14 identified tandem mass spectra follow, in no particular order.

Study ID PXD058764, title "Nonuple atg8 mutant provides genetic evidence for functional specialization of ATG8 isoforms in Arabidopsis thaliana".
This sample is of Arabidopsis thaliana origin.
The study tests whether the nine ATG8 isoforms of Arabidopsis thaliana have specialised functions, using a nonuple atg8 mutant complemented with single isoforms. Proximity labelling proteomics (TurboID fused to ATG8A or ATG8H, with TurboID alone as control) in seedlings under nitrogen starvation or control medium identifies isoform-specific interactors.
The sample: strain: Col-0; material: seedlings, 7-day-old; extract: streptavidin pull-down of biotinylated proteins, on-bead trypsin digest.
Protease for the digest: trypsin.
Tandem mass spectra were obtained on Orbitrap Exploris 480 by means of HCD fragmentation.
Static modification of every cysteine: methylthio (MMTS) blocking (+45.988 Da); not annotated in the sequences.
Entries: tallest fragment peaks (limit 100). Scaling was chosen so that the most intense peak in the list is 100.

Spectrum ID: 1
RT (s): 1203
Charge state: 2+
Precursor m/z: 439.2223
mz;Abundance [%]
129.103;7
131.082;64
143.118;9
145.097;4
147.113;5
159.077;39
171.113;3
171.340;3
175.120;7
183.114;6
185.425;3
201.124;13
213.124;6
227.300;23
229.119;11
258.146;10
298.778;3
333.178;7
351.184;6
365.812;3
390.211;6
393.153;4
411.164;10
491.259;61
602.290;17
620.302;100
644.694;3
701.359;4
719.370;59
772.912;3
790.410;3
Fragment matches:
a2	131.082
int AV-CO	143.118
b2	159.077
int AV	171.113
y1	175.120
int VE-CO	201.124
int VE	229.119
b3	258.146
y6-H2O^2+	351.184
y3	390.211
y4	491.259
y5	620.302
y6-H2O	701.359
y6	719.370
y7	790.410
Likeliest peptide: SAVETNTR, almost certain, 98%
Backbone bonds with an ion: 6 of 7

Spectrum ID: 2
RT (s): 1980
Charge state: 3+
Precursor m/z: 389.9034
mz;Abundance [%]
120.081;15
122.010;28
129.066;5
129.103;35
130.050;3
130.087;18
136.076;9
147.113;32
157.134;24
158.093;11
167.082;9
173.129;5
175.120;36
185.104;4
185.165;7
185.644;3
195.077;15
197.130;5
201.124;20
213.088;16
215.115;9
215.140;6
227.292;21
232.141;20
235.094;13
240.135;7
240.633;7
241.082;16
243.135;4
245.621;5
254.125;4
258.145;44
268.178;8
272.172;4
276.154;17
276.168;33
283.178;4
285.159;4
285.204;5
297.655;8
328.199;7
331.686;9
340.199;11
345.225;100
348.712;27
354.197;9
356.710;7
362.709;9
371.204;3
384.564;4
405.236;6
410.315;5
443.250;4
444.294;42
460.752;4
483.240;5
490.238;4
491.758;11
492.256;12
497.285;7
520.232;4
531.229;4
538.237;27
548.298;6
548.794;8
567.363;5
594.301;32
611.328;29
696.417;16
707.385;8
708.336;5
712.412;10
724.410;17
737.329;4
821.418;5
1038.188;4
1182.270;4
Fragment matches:
y1-NH3	158.093
y1	175.120
y2-NH3	215.115
y2	232.141
b4-NH3^2+	240.633
b2-NH3	268.178
b2	285.204
b5-NH3^2+	297.655
y3-NH3	328.199
y3	345.225
b6-NH3^2+	354.197
b6^2+	362.709
y4	444.294
b4	497.285
b5-NH3	594.301
b5	611.328
a6	696.417
b6-NH3	707.385
b6	724.410
Likeliest peptide: KRPDNLVLGR, almost certain, 99%
Backbone bonds with an ion: 7 of 9

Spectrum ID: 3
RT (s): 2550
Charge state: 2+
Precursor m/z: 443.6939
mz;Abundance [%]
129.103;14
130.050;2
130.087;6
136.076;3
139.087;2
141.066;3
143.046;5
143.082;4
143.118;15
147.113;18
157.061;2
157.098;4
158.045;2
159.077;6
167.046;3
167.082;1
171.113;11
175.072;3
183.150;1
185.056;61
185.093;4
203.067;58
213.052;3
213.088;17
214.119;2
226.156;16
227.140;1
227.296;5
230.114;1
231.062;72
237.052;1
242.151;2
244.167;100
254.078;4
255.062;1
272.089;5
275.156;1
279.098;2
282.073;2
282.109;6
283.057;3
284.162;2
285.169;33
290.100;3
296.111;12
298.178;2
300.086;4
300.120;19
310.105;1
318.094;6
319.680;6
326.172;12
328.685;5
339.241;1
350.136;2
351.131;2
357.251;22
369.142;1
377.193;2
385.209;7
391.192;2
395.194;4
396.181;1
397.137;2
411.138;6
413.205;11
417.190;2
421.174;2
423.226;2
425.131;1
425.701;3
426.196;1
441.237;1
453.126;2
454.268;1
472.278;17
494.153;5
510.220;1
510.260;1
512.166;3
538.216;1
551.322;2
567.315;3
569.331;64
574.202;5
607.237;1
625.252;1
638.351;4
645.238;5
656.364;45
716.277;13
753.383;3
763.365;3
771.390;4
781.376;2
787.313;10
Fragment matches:
y1-H2O	129.103
y1-NH3	130.087
imm(Y)	136.076
a2	143.118
y1	147.113
b2	171.113
b3	242.151
y2	296.111
y3	411.138
y4	574.202
y5	645.238
y6	716.277
y7	787.313
Likeliest peptide: VAAAYDCK, highly likely, 90%
Backbone bonds with an ion: 7 of 7

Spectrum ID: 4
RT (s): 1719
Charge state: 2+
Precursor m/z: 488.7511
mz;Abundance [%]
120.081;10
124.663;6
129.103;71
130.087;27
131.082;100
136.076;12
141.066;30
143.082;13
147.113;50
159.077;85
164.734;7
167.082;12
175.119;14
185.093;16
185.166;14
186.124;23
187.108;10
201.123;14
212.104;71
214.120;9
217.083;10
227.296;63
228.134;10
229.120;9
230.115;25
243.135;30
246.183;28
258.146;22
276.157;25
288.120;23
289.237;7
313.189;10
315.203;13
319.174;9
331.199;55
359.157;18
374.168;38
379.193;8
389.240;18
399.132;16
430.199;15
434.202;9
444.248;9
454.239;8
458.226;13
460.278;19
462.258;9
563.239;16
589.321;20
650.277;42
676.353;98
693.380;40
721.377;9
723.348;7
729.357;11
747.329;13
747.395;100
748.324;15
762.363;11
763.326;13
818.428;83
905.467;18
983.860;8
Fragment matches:
y1-H2O	129.103
y1-NH3	130.087
a2	131.082
b2-H2O	141.066
int AA	143.082
y1	147.113
b2	159.077
b3-H2O	212.104
int SE	217.083
b3	230.115
int IE	243.135
y2-H2O	258.146
y2	276.157
int ASE	288.120
int AASE	359.157
y3	389.240
y4	460.278
y5	589.321
y6	676.353
y7	747.395
y8	818.428
y9	905.467
Likeliest peptide: ASAASEAIEK, almost certain, 99%
Backbone bonds with an ion: 9 of 9

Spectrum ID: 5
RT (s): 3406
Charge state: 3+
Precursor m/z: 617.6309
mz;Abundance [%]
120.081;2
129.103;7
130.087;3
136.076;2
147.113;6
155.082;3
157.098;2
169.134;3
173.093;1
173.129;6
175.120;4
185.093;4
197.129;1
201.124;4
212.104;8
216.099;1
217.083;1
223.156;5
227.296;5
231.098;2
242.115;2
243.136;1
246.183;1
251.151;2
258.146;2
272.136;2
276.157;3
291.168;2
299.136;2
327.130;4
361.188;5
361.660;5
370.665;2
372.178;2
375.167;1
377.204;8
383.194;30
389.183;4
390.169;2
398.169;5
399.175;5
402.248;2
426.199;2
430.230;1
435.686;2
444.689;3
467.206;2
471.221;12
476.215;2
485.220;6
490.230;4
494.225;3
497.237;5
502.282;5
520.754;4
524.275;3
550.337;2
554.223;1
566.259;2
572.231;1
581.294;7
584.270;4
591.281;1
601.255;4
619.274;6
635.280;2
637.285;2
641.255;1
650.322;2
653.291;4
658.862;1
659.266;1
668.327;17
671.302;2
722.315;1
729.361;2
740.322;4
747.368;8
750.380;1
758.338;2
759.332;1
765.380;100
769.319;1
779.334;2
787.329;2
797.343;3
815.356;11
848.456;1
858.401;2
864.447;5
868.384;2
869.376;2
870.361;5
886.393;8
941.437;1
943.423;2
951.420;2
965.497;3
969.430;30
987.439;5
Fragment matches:
imm(F)	120.081
y1-H2O	129.103
y1-NH3	130.087
y1	147.113
int AT-H2O	155.082
int PS-CO	157.098
a2	169.134
int AT	173.093
int TV-CO	173.129
int PS	185.093
b2	197.129
int TV	201.124
int PN	212.104
int SGA	216.099
int TE	231.098
int PSG	242.115
y2-H2O	258.146
y2	276.157
int PND	327.130
y3	377.204
y7^2+	383.194
int PSGF	389.183
int PNDA	398.169
b4	426.199
int PSGFT	490.230
b5	497.237
y4	524.275
b6-H2O	566.259
int PNDASS	572.231
y5	581.294
b6	584.270
int PSGFTE	619.274
y6-H2O	650.322
b7-H2O	653.291
y6	668.327
b7	671.302
b8-H2O	740.322
y7-H2O	747.368
b8	758.338
y7	765.380
b9-H2O	797.343
b9	815.356
a10	858.401
y8	864.447
b10-H2O	868.384
b10	886.393
y9	965.497
b11-H2O	969.430
b11	987.439
Likeliest peptide: VPNDASSSGATVPSGFTEK, almost certain, 98%
Backbone bonds with an ion: 16 of 18

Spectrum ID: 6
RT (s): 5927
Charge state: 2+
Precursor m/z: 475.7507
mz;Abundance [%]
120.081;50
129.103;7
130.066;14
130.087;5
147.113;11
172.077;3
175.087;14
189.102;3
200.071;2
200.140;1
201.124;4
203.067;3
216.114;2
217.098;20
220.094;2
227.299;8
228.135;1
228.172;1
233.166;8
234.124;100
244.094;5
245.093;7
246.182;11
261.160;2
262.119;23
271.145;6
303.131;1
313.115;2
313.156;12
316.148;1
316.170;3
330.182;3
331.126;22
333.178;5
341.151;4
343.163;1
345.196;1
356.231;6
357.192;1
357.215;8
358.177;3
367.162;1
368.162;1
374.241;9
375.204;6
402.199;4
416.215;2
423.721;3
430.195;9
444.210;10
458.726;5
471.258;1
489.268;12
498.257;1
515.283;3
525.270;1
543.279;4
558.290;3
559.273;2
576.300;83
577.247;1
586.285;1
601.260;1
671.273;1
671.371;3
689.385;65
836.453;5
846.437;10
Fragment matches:
imm(F)	120.081
y1-H2O	129.103
y1-NH3	130.087
y1	147.113
int QV-CO	200.140
int IS	201.124
int SD	203.067
int QV	228.135
y2-H2O	228.172
int FI-CO	233.166
a2	234.124
int DQ	244.094
b2-NH3	245.093
y2	246.182
int FI	261.160
b2	262.119
int SDQ-H2O	313.115
int SDQ	331.126
int DQV	343.163
y6^2+	345.196
y3-H2O	356.231
b3-H2O	357.192
y3-NH3	357.215
b3-NH3	358.177
y3	374.241
b3	375.204
int SDQV	430.195
int ISDQ	444.210
y4-H2O	471.258
y4	489.268
y5-H2O	558.290
y5-NH3	559.273
y5	576.300
y6-H2O	671.371
y6	689.385
y7	836.453
Likeliest peptide: NFISDQVK, almost certain, 99%
Backbone bonds with an ion: 7 of 7

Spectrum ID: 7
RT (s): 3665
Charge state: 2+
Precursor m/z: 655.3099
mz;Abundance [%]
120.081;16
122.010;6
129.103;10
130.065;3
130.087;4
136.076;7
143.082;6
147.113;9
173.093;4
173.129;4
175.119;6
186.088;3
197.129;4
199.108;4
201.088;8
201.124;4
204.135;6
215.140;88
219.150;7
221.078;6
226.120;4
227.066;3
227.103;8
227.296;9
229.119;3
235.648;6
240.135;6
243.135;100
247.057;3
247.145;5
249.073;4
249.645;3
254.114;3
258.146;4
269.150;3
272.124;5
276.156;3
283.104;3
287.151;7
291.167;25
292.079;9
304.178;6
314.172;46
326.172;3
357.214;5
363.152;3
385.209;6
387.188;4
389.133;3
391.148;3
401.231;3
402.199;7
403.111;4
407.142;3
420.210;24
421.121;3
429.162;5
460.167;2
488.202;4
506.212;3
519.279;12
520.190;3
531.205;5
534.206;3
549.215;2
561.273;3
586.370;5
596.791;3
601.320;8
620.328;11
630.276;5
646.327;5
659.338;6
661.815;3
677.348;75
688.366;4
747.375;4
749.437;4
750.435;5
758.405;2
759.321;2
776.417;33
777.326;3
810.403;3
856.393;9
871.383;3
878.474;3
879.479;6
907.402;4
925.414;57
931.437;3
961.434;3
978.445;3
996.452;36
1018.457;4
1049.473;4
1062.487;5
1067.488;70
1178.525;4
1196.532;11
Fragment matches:
y1-H2O	129.103
y1-NH3	130.087
int AA	143.082
y1	147.113
int EA-CO	173.093
int TV-CO	173.129
int EA	201.088
int TV	201.124
y2	204.135
a2	215.140
int CV-CO	221.078
int VE	229.119
int VGT-H2O	240.135
b2	243.135
int CV	249.073
int EAA-H2O	254.114
int VGT	258.146
int EAA	272.124
y3	291.167
int AAC	292.079
b3	314.172
a4	357.214
b4	385.209
int GTVE	387.188
int AACV	391.148
y4-H2O	402.199
int CVGT	407.142
y4	420.210
int EAAC	421.121
a5	506.212
y5	519.279
b5	534.206
y6	620.328
y7-H2O	659.338
y7	677.348
y8-H2O	758.405
y8	776.417
y9-H2O	907.402
y9	925.414
y10-H2O	978.445
y10	996.452
y11-H2O	1049.473
y11	1067.488
y12-H2O	1178.525
y12	1196.532
Likeliest peptide: LEAACVGTVESGK, almost certain, 99%
Backbone bonds with an ion: 12 of 12

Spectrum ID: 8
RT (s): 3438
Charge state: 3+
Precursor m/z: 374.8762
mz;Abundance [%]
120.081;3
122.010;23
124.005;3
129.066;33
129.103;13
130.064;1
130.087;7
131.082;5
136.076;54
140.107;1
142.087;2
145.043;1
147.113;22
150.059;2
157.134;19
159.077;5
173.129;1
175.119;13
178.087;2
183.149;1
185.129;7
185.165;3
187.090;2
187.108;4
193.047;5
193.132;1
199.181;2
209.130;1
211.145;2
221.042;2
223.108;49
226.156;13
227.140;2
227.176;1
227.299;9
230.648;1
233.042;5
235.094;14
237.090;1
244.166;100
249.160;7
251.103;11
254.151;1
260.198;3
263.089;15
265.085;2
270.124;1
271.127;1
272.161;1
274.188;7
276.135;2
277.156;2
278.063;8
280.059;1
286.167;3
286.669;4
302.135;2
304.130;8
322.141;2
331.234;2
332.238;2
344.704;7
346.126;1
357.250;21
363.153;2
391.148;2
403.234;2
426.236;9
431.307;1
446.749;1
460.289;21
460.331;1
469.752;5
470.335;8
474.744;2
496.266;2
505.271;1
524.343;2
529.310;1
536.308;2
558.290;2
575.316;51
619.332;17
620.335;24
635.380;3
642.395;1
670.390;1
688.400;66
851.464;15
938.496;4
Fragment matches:
y1-H2O	129.103
y1-NH3	130.087
a2	131.082
imm(Y)	136.076
y1	147.113
b2	159.077
y2-H2O	226.156
y2-NH3	227.140
y2	244.166
b3-H2O	254.151
b3	272.161
y3	357.250
y7^2+	426.236
y4	470.335
y7	851.464
Likeliest peptide: TGLSMYILPK, highly likely, 90%
Backbone bonds with an ion: 6 of 9

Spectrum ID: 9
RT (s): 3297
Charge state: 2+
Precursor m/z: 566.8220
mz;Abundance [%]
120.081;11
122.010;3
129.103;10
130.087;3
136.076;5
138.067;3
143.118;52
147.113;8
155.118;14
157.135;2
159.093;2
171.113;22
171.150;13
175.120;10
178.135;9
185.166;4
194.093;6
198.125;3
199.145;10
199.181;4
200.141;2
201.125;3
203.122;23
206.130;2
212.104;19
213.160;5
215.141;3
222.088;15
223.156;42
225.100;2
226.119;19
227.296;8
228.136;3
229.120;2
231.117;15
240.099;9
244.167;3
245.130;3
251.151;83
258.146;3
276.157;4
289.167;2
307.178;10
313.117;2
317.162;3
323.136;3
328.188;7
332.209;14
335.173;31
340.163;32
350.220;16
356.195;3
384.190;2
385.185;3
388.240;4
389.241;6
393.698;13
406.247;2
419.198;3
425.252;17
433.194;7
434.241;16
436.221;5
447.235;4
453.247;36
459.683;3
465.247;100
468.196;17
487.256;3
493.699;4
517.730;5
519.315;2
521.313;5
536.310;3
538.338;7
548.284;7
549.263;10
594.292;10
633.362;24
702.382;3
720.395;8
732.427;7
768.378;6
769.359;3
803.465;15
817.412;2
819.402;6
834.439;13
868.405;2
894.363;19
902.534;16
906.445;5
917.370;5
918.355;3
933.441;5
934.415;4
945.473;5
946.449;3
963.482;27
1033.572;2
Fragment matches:
y1-H2O	129.103
y1-NH3	130.087
y1	147.113
a2	203.122
b2	231.117
y5	519.315
y6	633.362
y7	732.427
y8	803.465
y9	902.534
y10	1033.572
Likeliest peptide: VMVAVNASTIK, almost certain, 99%
Backbone bonds with an ion: 7 of 10

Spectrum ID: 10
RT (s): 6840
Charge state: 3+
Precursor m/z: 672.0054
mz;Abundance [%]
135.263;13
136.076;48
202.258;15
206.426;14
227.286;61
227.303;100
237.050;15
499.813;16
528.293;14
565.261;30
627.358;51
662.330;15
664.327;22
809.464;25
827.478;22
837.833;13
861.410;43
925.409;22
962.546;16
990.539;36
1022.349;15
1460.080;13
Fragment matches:
imm(Y)	136.076
b5	528.293
y5	565.261
b6	627.358
y6	664.327
b8-H2O	809.464
b8	827.478
y8-CH4SO	861.410
y8	925.409
a9	962.546
b9	990.539
Likeliest peptide: RIGSNVLSYVNM[Oxidation]VCAGLR, highly likely, 90%
Backbone bonds with an ion: 7 of 17

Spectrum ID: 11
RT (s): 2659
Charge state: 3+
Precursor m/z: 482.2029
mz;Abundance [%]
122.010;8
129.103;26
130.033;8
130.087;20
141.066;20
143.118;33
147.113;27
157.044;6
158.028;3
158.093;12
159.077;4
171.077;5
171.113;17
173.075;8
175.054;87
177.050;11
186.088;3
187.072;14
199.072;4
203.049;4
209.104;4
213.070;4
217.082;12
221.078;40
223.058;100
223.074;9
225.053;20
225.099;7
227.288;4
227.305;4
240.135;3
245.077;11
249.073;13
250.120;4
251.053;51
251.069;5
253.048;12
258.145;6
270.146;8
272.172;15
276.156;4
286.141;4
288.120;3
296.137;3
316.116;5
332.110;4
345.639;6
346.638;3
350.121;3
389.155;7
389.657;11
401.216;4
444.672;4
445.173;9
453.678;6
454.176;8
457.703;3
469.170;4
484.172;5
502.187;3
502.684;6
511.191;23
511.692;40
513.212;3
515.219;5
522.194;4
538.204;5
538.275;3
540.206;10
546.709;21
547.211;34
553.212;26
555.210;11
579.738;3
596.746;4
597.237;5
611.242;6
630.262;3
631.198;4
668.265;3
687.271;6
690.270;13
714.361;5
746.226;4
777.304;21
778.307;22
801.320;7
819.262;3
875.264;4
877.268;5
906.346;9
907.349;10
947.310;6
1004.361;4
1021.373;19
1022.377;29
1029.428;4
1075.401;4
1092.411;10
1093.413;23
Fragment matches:
a2	158.093
b2	186.088
y2	272.172
y3	401.216
y7^2+	457.703
y8^2+	515.219
y4	538.275
y9^2+	579.738
y10^2+	630.262
y5	687.271
y6	801.320
y8	1029.428
Likeliest peptide: NATEDLNCHEPR, highly likely, 90%
Backbone bonds with an ion: 9 of 11

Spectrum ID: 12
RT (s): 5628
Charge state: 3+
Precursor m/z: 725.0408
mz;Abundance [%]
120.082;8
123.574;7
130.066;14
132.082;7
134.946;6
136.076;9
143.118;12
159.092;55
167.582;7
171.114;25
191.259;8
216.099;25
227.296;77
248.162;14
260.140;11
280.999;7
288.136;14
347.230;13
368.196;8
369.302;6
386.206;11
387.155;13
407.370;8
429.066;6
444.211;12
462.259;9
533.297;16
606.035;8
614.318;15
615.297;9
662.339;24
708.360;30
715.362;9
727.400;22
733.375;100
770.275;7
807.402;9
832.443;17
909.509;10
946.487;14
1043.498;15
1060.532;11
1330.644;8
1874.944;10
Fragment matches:
a2	143.118
imm(W)	159.092
b2	171.114
int SQ	216.099
y2	248.162
int TW-CO	260.140
int TW	288.136
y3	347.230
b4-H2O	368.196
b4	386.206
int AEAD	387.155
int SQID	444.211
y4	462.259
y5	533.297
b6	614.318
y11-NH3^2+	615.297
y6	662.339
y7-H2O	715.362
b7	727.400
y7	733.375
y8	832.443
b9-H2O	909.509
y9	946.487
y10-NH3	1043.498
y10	1060.532
y12-NH3	1330.644
Likeliest peptide: VASQIDIVTWNNVAEADVTK, almost certain, 99%
Backbone bonds with an ion: 13 of 19

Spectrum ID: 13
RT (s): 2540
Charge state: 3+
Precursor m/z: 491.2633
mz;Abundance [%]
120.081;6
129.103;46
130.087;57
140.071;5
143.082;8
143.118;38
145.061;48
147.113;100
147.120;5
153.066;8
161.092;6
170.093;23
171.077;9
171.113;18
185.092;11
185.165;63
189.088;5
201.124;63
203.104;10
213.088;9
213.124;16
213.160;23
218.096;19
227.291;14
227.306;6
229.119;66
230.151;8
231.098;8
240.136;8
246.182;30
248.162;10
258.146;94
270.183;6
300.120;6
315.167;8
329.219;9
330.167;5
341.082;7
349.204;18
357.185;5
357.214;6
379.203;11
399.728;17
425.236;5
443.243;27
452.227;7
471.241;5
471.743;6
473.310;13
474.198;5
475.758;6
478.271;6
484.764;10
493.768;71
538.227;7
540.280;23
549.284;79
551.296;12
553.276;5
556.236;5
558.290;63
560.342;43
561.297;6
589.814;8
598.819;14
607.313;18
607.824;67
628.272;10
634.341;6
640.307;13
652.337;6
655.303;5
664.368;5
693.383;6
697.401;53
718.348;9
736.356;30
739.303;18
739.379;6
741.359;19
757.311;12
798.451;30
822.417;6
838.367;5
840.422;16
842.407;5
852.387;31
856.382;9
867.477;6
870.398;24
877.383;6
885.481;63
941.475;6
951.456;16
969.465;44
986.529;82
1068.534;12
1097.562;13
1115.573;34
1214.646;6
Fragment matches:
y1-H2O	129.103
y1-NH3	130.087
int GL-CO	143.118
b2	145.061
y1	147.113
int TS-CO	161.092
int TS-H2O	171.077
int GL	171.113
int LV-CO	185.165
int TS	189.088
int VE-CO	201.124
int ET-CO	203.104
int ET-H2O	213.088
int LV	213.160
int VE	229.119
a3	230.151
int ET	231.098
b3-H2O	240.136
y2	246.182
b3	258.146
int GLV	270.183
int SNL	315.167
a4	329.219
int VET	330.167
y6^2+	349.204
b4	357.214
y7^2+	399.728
y8^2+	443.243
int HSNL	452.227
y4	473.310
y9-H2O^2+	484.764
y9^2+	493.768
y10-H2O^2+	549.284
y10^2+	558.290
y5	560.342
y11-H2O^2+	598.819
y11^2+	607.824
y12^2+	664.368
y6	697.401
y7	798.451
y8-H2O	867.477
y8	885.481
y9	986.529
y10-H2O	1097.562
y10	1115.573
y11	1214.646
Likeliest peptide: SGLVETSTHSNLVK, almost certain, 99%
Backbone bonds with an ion: 11 of 13

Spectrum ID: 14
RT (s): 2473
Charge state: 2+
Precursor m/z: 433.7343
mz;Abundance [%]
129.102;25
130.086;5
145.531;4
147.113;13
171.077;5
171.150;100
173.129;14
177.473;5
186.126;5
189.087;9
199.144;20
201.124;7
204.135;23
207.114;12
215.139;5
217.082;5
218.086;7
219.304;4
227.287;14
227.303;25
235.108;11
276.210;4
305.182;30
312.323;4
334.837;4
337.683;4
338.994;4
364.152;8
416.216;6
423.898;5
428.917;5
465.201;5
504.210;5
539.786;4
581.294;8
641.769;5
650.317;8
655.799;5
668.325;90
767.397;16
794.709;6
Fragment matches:
y1-H2O	129.102
y1-NH3	130.086
y1	147.113
a2	171.150
y2-H2O	186.126
b2	199.144
y2	204.135
int SF-CO	207.114
int SF	235.108
y3	305.182
int SFE	364.152
y4-H2O	416.216
int SFET	465.201
y5	581.294
y6-H2O	650.317
y6	668.325
y7	767.397
Likeliest peptide: VVSFETGK, almost certain, 99%
Backbone bonds with an ion: 6 of 7